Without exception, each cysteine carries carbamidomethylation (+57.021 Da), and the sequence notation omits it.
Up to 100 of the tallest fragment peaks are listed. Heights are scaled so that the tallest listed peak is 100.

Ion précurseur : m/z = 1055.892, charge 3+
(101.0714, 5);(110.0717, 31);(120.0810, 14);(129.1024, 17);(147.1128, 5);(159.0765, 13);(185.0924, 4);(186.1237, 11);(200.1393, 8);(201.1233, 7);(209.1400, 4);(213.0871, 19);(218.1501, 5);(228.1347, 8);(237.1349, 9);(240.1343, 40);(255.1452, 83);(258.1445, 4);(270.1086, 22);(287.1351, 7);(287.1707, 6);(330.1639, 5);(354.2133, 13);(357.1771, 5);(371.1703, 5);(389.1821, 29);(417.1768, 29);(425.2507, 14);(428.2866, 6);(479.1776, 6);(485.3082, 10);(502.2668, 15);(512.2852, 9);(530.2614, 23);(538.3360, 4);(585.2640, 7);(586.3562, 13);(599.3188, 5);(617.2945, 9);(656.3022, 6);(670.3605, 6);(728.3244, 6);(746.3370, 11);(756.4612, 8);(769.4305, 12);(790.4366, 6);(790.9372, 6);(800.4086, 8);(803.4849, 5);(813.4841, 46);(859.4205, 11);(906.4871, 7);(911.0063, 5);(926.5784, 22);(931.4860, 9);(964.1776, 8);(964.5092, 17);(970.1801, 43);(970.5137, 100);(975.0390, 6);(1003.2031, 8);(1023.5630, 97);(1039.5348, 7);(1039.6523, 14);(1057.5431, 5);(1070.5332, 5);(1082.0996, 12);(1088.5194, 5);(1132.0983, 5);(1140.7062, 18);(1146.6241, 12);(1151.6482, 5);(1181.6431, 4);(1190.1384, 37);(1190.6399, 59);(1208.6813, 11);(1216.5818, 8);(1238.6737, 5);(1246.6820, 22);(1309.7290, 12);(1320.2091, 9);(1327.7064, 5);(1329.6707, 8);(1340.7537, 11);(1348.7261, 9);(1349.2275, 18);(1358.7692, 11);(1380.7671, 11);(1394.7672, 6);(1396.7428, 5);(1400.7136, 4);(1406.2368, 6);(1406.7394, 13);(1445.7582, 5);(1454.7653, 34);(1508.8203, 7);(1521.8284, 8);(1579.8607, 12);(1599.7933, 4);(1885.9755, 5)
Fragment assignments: immonium Q = 101.0714 | immonium H = 110.0717 | immonium F = 120.0810 | b2 = 159.0765 | y2-H2O = 237.1349 | b3-H2O = 240.1343 | y2 = 255.1452 | b3 = 258.1445 | int. PDG = 270.1086 | int. TGK = 287.1707 | int. LSE = 330.1639 | y3 = 354.2133 | int. PQY = 389.1821 | int. PDGF = 417.1768 | y4 = 425.2507 | int. PQYI = 502.2668 | y9++ = 512.2852 | int. PDGFL = 530.2614 | y5 = 538.3360 | int. PPQYI = 599.3188 | int. PDGFLS = 617.2945 | b7-H2O = 656.3022 | int. PPQYIA = 670.3605 | y15++ = 790.4366 | y15++ iso1 = 790.9372 | y17++ = 911.0063 | y27+++ = 970.1801 | y27+++ iso1 = 970.5137 | y18++ = 975.0390 | y28+++ = 1003.2031 | y9 = 1023.5630 | y20++ = 1082.0996 | y21++ = 1146.6241 | y10 = 1151.6482 | y22++ = 1190.1384 | y22++ iso1 = 1190.6399 | y11 = 1208.6813 | y23++ = 1246.6820 | y12 = 1309.7290 | y24++ = 1320.2091 | y25++ = 1348.7261 | y25++ iso1 = 1349.2275 | y13 = 1380.7671 | y26++ = 1406.2368 | b27++ = 1406.7394 | y27-H2O++ = 1445.7582 | y27++ = 1454.7653 | y14 = 1508.8203 | y15 = 1579.8607
Shortlist: {"ASVPDGFLSELTQQLAQATGKPPQYIAVHV": 0.99}
Mods: none
Molecular formula: C143H225N37O44
Share of listed intensity explained: 68%
Bonds covered: 22 of 29
Residues the ladder does not order: A1-S2, L11-T12, Q14-L15, P22-Y25, H29-V30

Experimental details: Taxon: Homo sapiens. Conditions of this sample: material: saliva; clinical group: healthy; fraction: 3. The data were collected using HCD fragmentation.